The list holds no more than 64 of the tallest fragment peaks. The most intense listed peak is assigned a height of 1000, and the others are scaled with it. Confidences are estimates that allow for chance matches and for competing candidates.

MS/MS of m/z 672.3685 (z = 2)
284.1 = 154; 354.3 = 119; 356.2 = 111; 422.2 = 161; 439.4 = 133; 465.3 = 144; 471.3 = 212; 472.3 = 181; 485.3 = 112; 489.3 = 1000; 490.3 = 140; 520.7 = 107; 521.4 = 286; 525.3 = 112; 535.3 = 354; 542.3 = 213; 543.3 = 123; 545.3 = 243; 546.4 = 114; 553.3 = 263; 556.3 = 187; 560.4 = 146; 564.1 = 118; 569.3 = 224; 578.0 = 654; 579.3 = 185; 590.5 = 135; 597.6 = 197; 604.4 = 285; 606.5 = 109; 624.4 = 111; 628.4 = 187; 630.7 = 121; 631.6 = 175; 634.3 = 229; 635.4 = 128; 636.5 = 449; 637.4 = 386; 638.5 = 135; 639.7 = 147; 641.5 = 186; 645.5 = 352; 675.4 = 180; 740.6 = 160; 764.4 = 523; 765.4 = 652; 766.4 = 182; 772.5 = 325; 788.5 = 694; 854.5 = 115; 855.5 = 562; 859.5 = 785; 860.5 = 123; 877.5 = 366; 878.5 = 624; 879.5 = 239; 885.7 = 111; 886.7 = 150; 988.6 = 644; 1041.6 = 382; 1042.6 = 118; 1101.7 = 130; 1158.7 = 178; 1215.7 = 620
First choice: KGGIEAIADQVSR
Match confidence: 99%
Next best: -
Modifications: none
Formula: C56H98N18O20
Bonds covered: 9 of 12
Explained peaks: [(356.2, "b4+"), (471.3, "y4-H2O+"), (485.3, "b5+"), (489.3, "y4+"), (490.3, "y4+ 13C"), (556.3, "b6+"), (604.4, "y5+"), (641.5, "a7+"), (675.4, "y6+"), (740.6, "b8+"), (788.5, "y7+"), (855.5, "b9+"), (859.5, "y8+"), (860.5, "y8+ 13C"), (988.6, "y9+"), (1101.7, "y10+"), (1158.7, "y11+"), (1215.7, "y12+")]

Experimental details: Cleavage enzyme: trypsin. Fragment masses are of low resolution, good to about 0.5 m/z.